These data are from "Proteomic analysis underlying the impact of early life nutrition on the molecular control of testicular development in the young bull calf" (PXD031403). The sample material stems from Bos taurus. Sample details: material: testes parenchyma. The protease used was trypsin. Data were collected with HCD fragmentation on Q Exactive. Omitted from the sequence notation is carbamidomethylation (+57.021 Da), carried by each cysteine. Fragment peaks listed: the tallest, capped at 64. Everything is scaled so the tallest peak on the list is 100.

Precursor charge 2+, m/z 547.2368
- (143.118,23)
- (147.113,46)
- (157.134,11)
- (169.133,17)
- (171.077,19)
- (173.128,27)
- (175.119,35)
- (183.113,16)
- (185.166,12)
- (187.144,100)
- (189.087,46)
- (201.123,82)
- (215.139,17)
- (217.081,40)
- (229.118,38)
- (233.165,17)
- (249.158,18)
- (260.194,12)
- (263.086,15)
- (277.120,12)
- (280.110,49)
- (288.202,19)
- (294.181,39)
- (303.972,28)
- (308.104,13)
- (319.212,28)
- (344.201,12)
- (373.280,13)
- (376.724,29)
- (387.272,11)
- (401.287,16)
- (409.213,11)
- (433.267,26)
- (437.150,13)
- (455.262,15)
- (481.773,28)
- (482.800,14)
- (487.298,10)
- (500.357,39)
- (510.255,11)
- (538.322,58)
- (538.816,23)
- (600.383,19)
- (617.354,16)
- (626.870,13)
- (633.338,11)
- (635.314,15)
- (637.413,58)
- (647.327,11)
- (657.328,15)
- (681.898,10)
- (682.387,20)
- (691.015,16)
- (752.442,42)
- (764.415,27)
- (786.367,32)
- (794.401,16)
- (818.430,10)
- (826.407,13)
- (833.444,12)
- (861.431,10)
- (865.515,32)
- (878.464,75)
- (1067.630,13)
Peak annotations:
a2: 280.110
y1: 147.113
y2: 294.181
y6: 786.367
y5: 657.328
b2: 308.104
b3: 437.150
y4: 510.255
y3: 409.213
Putative peptide: CFEFTDFK
How sure: 0.90
Modifications: only the fixed ones | Calculated monoisotopic mass: 1092.4586 Da | Share of listed intensity explained: 14% | Bonds covered: 6 of 7 | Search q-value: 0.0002 | Source protein: Vacuolar protein sorting 13 homolog C (VPS13C, E1BPX1) | Species: Bos taurus | Residues the ladder does not order: C1-F2
Probably co-isolated: SENFEDLLK [z=2] - b2 217.081, y3 373.280, y5 617.354, y6 764.415, y7 878.464